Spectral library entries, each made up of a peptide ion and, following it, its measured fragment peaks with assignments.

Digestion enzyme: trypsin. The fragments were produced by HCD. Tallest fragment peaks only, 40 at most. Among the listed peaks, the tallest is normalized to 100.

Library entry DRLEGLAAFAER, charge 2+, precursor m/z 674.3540
120.081 : 100% [F immonium]
159.092 : 88%
175.119 : 78% [y1]
616.842 : 77% [y11 2+]
129.103 : 73%
110.072 : 67%
136.076 : 46%
315.203 : 46%
255.109 : 37% [b2-NH3]
147.113 : 36%
834.449 : 36% [y8]
797.323 : 32%
185.165 : 28%
665.848 : 25% [precursor-NH3 2+]
963.498 : 25% [y9]
1076.573 : 22% [y10]
1226.594 : 21%
130.086 : 20%
130.066 : 20%
665.352 : 19% [precursor-H2O 2+]
826.447 : 19% [b8]
1173.586 : 17% [b11]
973.498 : 17% [b9]
213.160 : 15%
910.411 : 15%
606.363 : 14%
376.185 : 13%
664.345 : 13% [y6]
244.094 : 13%
798.314 : 13%
199.181 : 12%
158.093 : 12% [y1-NH3]
300.155 : 11% [LEG internal]
514.265 : 11% [b4]
201.123 : 11%
261.157 : 11%
292.168 : 11%
272.135 : 11% [b2]
945.507 : 11%
132.081 : 10%
Assignment confidence: 0.99